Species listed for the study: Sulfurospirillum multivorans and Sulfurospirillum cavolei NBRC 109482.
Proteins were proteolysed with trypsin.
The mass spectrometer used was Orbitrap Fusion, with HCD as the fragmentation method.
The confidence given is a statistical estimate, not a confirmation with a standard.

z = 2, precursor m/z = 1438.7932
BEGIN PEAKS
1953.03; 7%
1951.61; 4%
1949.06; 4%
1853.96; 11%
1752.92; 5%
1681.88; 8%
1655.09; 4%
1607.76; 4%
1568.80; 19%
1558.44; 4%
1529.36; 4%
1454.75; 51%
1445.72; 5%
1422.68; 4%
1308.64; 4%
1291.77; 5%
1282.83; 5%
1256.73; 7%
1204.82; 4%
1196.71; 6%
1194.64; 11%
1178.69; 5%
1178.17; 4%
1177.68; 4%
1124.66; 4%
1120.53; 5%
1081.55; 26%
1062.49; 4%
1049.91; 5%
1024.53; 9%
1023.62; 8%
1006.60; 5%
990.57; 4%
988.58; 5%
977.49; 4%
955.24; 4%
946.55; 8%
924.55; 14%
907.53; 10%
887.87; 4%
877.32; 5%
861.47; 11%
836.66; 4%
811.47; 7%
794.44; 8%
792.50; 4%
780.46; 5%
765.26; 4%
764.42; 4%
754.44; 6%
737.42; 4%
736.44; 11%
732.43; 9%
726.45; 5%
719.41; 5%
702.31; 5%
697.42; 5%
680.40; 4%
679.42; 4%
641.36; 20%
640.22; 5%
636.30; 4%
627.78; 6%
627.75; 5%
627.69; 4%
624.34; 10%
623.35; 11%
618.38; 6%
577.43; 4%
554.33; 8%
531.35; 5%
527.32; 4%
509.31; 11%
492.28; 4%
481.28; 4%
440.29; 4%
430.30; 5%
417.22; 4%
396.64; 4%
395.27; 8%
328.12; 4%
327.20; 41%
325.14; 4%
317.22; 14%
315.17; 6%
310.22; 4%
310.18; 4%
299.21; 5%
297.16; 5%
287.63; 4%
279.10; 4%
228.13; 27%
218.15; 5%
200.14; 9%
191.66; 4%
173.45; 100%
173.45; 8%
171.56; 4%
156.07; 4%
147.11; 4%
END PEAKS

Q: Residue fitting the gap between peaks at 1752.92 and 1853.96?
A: Gap: 101.04 | Match: threonine (T) | Residue mass: 101.05

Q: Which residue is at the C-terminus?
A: Lysine, K.

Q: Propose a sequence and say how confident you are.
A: NLVLNSIGLVTALNPYLGYENSTIVAK, probability 0.99

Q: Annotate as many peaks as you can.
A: y1 (147.11) | a2 (200.14) | y2 (218.15) | b2 (228.13) | internal LNS-18 (297.16) | a3 (299.21) | b3-17 (310.18) | internal LNS (315.17) | y3 (317.22) | b3 (327.20) | y4 (430.30) | b4 (440.29) | y5 (531.35) | b5 (554.33) | y6 (618.38) | b6-18 (623.35) | b6-17 (624.34) | b6 (641.36) | a7 (726.45) | y7 (732.43) | b7-18 (736.44) | b7-17 (737.42) | b7 (754.44) | b8-17 (794.44) | b8 (811.47) | y8 (861.47) | b9-17 (907.53) | b9 (924.55) | b10-17 (1006.60) | b10 (1023.62) | y9 (1024.53) | y10 (1081.55) | b11 (1124.66) | b12-17 (1178.69) | y11 (1194.64) | y13 (1454.75) | y14 (1568.80) | y15 (1681.88) | y16 (1752.92) | y17 (1853.96) | y18 (1953.03)

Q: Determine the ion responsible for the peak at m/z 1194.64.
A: The m/z 1194.64 peak is y11, meaning the last 11 residues (LGYENSTIVAK), charge 1+.